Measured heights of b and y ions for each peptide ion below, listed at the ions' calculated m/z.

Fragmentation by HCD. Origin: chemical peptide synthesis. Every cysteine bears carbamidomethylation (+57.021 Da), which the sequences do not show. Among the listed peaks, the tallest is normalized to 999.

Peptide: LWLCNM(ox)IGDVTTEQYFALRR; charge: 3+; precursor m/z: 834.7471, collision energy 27
300.171 999 b2
413.255 125 b3
477.269 71 y7^2+
573.285 67 b4
692.373 169 y11^2+
749.886 87 y12^2+
778.397 719 y13^2+
908.457 158 y15^2+
965.478 470 y16^2+
1045.493 842 y17^2+
1102.035 941 y18^2+

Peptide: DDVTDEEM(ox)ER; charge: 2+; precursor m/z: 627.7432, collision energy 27
175.119 25 y1
231.061 272 b2
304.162 34 y2
330.130 232 b3
412.658 6 y6^2+
431.177 140 b4
451.197 58 y3
463.182 78 y7^2+
512.716 98 y8^2+
546.204 9 b5
580.240 134 y4
675.247 8 b6
709.282 187 y5
804.289 6 b7
824.309 499 y6
925.357 999 y7
1024.425 148 y8

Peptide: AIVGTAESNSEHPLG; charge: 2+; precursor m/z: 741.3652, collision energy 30
185.128 999 b2
284.197 147 b3
286.176 253 y3
341.218 82 b4
423.235 183 y4
442.266 64 b5
513.303 36 b6
520.736 46 y10^2+
552.278 49 y5
571.260 41 y11^2+
599.770 56 y12^2+
639.310 104 y6
649.305 203 y13^2+
753.353 128 y7
840.385 470 y8
969.427 413 y9
1040.464 401 y10
1141.512 205 y11
1198.533 837 y12
1297.602 281 y13